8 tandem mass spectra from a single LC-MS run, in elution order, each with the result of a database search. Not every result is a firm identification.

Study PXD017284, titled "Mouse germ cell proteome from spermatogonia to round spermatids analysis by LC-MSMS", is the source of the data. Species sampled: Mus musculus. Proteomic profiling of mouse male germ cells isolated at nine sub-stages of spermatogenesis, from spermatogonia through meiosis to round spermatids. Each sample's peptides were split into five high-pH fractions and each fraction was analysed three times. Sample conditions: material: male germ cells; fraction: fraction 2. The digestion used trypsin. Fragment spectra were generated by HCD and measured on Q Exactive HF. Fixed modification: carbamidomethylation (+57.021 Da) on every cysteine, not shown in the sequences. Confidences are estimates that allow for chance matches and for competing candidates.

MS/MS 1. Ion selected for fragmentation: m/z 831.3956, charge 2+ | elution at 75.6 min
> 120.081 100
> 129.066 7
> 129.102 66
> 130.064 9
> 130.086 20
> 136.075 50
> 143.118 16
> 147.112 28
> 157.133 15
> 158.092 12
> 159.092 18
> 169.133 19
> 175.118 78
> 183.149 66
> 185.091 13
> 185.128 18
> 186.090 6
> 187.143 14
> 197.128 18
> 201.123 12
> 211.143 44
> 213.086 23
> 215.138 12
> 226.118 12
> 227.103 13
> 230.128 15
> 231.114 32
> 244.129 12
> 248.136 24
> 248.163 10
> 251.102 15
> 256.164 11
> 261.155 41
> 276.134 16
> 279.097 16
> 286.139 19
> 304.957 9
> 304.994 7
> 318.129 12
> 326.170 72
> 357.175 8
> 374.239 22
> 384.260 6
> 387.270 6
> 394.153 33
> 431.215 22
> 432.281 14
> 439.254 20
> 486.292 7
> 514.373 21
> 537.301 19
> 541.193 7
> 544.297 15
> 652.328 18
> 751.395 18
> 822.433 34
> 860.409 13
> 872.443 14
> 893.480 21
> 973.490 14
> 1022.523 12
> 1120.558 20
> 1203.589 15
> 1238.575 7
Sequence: QFFTDAEFQDALTK at M+1, highly likely, 90%
Cleavages seen: 5 of 13; Stretches of unproven order: Q1-F2, F3-E7, F8-D10, A11-L12
Fragment ions: 120.08 [imm F] | 129.10 [y1-H2O] | 130.09 [y1-NH3] | 147.11 [y1] | 248.14 [a2] | 248.16 [y2] | 276.13 [b2] | 432.28 [y4] | 822.43 [y7]

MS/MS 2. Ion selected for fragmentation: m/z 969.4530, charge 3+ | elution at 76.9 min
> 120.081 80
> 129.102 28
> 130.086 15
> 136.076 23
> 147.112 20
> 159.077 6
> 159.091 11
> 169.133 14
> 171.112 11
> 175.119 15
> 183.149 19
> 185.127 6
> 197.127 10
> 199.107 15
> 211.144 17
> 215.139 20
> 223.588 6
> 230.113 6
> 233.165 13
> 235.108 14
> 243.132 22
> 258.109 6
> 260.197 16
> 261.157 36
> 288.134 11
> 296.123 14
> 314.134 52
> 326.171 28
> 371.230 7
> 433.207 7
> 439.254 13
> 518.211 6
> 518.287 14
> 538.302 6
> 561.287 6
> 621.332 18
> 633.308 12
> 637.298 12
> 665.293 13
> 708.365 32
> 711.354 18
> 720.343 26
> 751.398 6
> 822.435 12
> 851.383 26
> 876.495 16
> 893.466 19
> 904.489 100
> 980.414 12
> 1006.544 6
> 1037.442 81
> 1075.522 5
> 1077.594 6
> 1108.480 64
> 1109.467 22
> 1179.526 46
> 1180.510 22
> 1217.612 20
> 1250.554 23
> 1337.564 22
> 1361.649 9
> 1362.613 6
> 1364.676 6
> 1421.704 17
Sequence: LELAGHSPVPTDFGFSAAAGEMSDEEIK at M+1, almost certain, 99%
Cleavages seen: 18 of 27; Stretches of unproven order: L1-E2, L3-H6, P8-V9, P10-D12, F15-S16
Fragment ions: 120.08 [imm F] | 129.10 [y1-H2O] | 130.09 [y1-NH3] | 147.11 [y1] | 159.08 [SA internal] | 169.13 [PV-CO internal] | 171.11 [PT-CO internal] | 185.13 [LA internal] | 197.13 [PV internal] | 199.11 [PT internal] | 215.14 [a2] | 230.11 [SAA internal] | 235.11 [FS internal] | 243.13 [b2] | 258.11 [AGE internal] | 260.20 [y2] | 296.12 [PTD-H2O internal] | 314.13 [PTD internal] | 371.23 [y3-H2O] | 518.29 [y4] | 621.33 [b6] | 633.31 [y5] | 665.29 [PTDFGF internal] | 708.37 [b7] | 711.35 [b14++] | 720.34 [y6] | 851.38 [y7] | 876.50 [a9] | 904.49 [b9] | 980.41 [y8] | 1037.44 [y9] | 1108.48 [y10] | 1179.53 [y11] | 1217.61 [b12] | 1250.55 [y12] | 1364.68 [b13] | 1421.70 [b14]

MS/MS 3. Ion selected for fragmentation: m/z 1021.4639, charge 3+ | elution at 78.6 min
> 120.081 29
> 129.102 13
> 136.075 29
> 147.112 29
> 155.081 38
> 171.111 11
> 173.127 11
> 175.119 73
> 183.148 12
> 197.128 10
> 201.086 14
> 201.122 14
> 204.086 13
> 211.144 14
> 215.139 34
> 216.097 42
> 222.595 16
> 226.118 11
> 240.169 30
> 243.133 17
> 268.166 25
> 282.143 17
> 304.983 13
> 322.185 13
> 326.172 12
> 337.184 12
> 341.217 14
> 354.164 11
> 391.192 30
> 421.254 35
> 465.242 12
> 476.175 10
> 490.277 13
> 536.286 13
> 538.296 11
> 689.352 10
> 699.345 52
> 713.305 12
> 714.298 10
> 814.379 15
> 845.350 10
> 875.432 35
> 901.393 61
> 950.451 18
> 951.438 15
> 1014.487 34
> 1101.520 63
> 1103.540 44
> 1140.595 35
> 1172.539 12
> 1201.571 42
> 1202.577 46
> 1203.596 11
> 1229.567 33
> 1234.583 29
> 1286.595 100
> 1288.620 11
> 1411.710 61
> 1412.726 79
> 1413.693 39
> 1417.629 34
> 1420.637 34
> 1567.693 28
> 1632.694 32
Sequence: EIESQGSMPTTPGISQMGGASLSDYDVFR at M+2, almost certain, 98%
Cleavages seen: 15 of 28; Stretches of unproven order: E1-I2, E3-T11, P12-Q16
Fragment ions: 120.08 [imm F] | 136.08 [imm Y] | 155.08 [PG internal] | 171.11 [GI internal] | 173.13 [IS-CO internal] | 175.12 [y1] | 201.12 [IS internal] | 215.14 [a2] | 216.10 [SQ internal] | 243.13 [b2] | 268.17 [PGI internal] | 322.19 [y2] | 354.16 [b3-H2O] | 421.25 [y3] | 536.29 [y4] | 699.35 [y5] | 713.31 [b7-H2O] | 714.30 [b7-NH3] | 814.38 [y6] | 845.35 [b8-NH3] | 901.39 [y7] | 950.45 [y18++] | 1014.49 [y8] | 1101.52 [y9] | 1172.54 [y10] | 1229.57 [y11] | 1286.60 [y12] | 1417.63 [y13]

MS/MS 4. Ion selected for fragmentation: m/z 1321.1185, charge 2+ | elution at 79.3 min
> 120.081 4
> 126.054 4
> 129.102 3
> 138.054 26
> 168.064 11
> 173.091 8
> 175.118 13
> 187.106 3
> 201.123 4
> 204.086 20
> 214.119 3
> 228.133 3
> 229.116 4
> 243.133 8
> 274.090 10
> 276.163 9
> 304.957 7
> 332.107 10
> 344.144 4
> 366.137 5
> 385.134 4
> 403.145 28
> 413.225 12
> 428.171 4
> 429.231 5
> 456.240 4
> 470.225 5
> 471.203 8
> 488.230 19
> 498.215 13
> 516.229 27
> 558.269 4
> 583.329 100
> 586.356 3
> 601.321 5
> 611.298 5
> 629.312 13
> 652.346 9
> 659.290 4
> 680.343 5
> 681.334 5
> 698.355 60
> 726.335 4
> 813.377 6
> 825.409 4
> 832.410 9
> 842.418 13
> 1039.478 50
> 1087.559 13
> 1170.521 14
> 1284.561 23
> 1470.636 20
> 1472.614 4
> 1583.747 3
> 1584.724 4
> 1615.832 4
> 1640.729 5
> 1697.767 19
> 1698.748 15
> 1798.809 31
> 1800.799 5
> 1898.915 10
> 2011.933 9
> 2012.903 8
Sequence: ATDDLINVTGGLWNMPEDN[Deamidated]GLHTR at M+1, highly likely, 90%
Cleavages seen: 17 of 23; Stretches of unproven order: A1-T2, N7-V8, G11-L12, P16-E17, G20-L21
Fragment ions: 173.09 [b2] | 175.12 [y1] | 201.12 [VT internal] | 214.12 [NV internal] | 228.13 [IN internal] | 229.12 [DL internal] | 276.16 [y2] | 332.11 [TDD internal] | 344.14 [DDL internal] | 385.13 [b4-H2O] | 403.15 [b4] | 413.23 [y3] | 456.24 [DLIN internal] | 488.23 [a5] | 498.22 [b5-H2O] | 516.23 [b5] | 583.33 [y5] | 601.32 [a6] | 611.30 [b6-H2O] | 629.31 [b6] | 680.34 [y6-H2O] | 681.33 [y6-NH3] | 698.36 [y6] | 726.34 [b7-NH3] | 813.38 [y7] | 842.42 [b8] | 1039.48 [y9] | 1170.52 [y10] | 1284.56 [y11] | 1470.64 [y12] | 1584.72 [b15-NH3] | 1640.73 [y14] | 1697.77 [y15] | 1798.81 [y16] | 2011.93 [y18]

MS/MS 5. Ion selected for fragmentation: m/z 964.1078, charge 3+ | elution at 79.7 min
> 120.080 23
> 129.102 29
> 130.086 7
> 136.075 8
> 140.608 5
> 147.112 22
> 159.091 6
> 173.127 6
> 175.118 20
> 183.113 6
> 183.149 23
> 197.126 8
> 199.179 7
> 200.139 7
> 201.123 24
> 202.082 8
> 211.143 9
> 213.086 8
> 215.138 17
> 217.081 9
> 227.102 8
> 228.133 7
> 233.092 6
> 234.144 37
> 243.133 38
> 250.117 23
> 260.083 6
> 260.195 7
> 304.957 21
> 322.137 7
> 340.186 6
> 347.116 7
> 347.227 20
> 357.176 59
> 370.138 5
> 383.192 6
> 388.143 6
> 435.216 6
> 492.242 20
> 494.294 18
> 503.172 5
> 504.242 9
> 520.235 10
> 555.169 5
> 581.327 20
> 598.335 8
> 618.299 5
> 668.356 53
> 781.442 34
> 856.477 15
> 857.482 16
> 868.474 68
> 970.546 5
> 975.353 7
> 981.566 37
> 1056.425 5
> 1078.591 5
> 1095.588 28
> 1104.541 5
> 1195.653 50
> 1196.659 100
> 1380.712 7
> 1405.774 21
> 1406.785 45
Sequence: GNDTDSGTGSTVENSSGDLNLSISSFLSK at M+1, highly likely, 85%
Cleavages seen: 12 of 28; Stretches of unproven order: G1-T4, S6-L19
Fragment ions: 120.08 [imm F] | 129.10 [y1-H2O] | 130.09 [y1-NH3] | 147.11 [y1] | 234.14 [y2] | 322.14 [SSF internal] | 347.12 [SSGD internal] | 347.23 [y3] | 370.14 [b4-H2O] | 388.14 [b4] | 494.29 [y4] | 503.17 [b5] | 581.33 [y5] | 668.36 [y6] | 781.44 [y7] | 868.47 [y8] | 975.35 [b11-H2O] | 981.57 [y9] | 1095.59 [y10]

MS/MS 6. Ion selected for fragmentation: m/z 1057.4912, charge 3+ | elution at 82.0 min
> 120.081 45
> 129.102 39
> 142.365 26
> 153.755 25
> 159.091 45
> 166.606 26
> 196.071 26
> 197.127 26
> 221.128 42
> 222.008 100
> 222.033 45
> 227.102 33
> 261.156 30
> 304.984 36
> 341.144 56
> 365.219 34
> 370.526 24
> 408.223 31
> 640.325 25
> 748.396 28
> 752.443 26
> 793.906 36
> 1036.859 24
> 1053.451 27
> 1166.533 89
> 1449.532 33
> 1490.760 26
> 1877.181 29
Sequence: TFGSSDSESSTPENVGPPLILDENTWFNK at M+2, about even, 60%
Fragment ions: 120.08 [imm F] | 129.10 [y1-H2O] | 159.09 [imm W] | 221.13 [a2] | 261.16 [y2] | 341.14 [PEN internal] | 365.22 [GPPL internal] | 408.22 [y3] | 640.33 [y10++] | 793.91 [y13++] | 1053.45 [y8] | 1166.53 [y9]

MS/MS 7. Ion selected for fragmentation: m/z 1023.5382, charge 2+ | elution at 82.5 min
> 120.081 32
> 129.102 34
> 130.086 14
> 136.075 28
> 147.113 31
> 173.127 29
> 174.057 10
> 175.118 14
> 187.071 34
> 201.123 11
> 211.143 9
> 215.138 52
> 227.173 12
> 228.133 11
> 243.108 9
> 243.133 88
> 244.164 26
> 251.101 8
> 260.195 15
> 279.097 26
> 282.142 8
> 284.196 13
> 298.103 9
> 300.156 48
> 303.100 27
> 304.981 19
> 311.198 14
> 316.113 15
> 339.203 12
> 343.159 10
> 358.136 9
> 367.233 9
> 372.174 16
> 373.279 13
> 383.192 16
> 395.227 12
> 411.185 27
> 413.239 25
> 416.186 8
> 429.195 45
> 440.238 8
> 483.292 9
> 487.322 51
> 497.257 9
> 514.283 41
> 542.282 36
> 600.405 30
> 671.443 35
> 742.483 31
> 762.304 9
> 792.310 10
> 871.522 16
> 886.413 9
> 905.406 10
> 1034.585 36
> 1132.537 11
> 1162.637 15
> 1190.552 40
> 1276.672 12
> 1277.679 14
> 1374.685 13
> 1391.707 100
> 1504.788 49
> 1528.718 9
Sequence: LEEGLLNN[Deamidated]QYEAALNLLK, about even, 55% or LEEGLLN[Deamidated]NQYEAALNLLK, about even, 45%
Fragment ions (best match): 129.10 [y1-H2O] | 130.09 [y1-NH3] | 136.08 [imm Y] | 147.11 [y1] | 187.07 [EG internal] | 215.14 [a2] | 227.17 [LL internal] | 228.13 [LN internal] | 243.13 [b2] | 260.20 [y2] | 282.14 [EGL-H2O internal] | 284.20 [GLL internal] | 298.10 [EEG-H2O internal] | 300.16 [EGL internal] | 316.11 [EEG internal] | 343.16 [LNN[Deamidated] internal] | 358.14 [NN[Deamidated]Q internal] | 372.17 [b3] | 373.28 [y3] | 411.19 [b4-H2O] | 413.24 [EGLL internal] | 429.20 [b4] | 487.32 [y4] | 514.28 [a5] | 542.28 [b5] | 600.41 [y5] | 671.44 [y6] | 742.48 [y7] | 871.52 [y8] | 1034.59 [y9] | 1162.64 [y10] | 1277.68 [y11] | 1374.69 [y12-NH3] | 1391.71 [y12] | 1504.79 [y13]

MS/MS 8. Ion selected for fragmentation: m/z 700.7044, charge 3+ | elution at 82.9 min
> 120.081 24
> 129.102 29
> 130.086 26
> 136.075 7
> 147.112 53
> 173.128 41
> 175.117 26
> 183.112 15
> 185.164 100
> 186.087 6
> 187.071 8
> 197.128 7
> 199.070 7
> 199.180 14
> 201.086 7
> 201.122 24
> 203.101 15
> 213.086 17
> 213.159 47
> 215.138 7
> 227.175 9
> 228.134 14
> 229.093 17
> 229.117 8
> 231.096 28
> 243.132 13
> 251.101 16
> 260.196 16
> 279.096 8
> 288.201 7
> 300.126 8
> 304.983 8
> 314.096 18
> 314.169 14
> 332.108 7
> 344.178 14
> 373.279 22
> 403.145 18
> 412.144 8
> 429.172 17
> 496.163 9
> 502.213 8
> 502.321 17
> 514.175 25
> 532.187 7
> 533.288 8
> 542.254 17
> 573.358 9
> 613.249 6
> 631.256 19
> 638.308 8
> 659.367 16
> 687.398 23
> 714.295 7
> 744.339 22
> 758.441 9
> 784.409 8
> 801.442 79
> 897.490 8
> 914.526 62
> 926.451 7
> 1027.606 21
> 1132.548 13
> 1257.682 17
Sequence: IVEN[Deamidated]SEAVTEILNNAELLK, highly likely, 95%
Cleavages seen: 11 of 18; Stretches of unproven order: I1-V2, E3-A7, V8-E10
Fragment ions: 129.10 [y1-H2O] | 130.09 [y1-NH3] | 147.11 [y1] | 173.13 [VT-CO internal] | 183.11 [VT-H2O internal] | 185.16 [a2] | 186.09 [NA internal] | 199.18 [IL-CO internal] | 201.09 [EA internal] | 201.12 [VT internal] | 203.10 [TE-CO internal] | 213.09 [TE-H2O internal] | 213.16 [b2] | 215.14 [EI-CO internal] | 227.18 [IL internal] | 228.13 [LN internal] | 229.09 [NN internal] | 229.12 [VE internal] | 231.10 [TE internal] | 243.13 [EI internal] | 260.20 [y2] | 314.10 [EN[Deamidated]S-H2O internal] | 314.17 [AEL internal] | 332.11 [EN[Deamidated]S internal] | 344.18 [TEI internal] | 373.28 [y3] | 403.15 [N[Deamidated]SEA internal] | 429.17 [NNAE internal] | 502.32 [y4] | 573.36 [y5] | 687.40 [y6] | 744.34 [b7] | 784.41 [y7-NH3] | 801.44 [y7] | 897.49 [y8-NH3] | 914.53 [y8] | 926.45 [b9-H2O] | 1027.61 [y9]